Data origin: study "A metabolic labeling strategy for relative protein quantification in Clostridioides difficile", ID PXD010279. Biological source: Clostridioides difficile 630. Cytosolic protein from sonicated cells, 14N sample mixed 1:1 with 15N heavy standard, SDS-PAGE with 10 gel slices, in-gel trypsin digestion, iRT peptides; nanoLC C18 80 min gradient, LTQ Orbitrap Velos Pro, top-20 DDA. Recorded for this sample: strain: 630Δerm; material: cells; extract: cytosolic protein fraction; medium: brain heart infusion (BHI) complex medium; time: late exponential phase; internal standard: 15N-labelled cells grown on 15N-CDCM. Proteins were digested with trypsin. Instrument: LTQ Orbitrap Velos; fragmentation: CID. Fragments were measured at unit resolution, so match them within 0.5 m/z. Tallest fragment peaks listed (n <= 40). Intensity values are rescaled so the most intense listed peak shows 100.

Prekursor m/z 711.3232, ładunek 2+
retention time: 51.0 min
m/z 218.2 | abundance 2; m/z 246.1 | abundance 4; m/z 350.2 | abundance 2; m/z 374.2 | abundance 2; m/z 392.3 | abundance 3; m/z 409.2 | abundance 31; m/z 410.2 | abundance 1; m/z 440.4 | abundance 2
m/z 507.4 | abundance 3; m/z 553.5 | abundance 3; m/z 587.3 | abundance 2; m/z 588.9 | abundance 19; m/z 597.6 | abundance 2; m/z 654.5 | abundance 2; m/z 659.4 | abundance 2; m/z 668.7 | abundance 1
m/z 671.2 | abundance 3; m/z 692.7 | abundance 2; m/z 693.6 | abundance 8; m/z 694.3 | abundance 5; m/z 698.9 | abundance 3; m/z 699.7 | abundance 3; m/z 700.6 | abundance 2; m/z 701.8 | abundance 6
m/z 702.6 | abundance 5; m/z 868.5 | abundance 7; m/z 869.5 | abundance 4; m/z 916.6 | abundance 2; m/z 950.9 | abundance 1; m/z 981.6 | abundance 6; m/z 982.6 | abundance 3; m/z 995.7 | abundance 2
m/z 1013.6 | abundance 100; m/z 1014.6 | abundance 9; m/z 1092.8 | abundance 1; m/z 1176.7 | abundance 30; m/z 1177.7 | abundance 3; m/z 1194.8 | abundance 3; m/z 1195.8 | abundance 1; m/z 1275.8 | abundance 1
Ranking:
#1 NMYPTDLNYYK	high, 99%
Explained intensity: 73% | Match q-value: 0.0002 | Taxon: Clostridioides difficile | Order not fixed by the main ion series: P4-L7, N8-K11
Marked peaks:
- 218.2: a2
- 246.1: b2
- 392.3: b3-NH3
- 409.2: b3
- 410.2: b3 13C
- 507.4: y8^2
- 587.3: y4
- 588.9: y9^2
- 654.5: y10^2
- 694.3: a6
- 1013.6: y8
- 1014.6: y8 13C
- 1176.7: y9
- 1177.7: y9 13C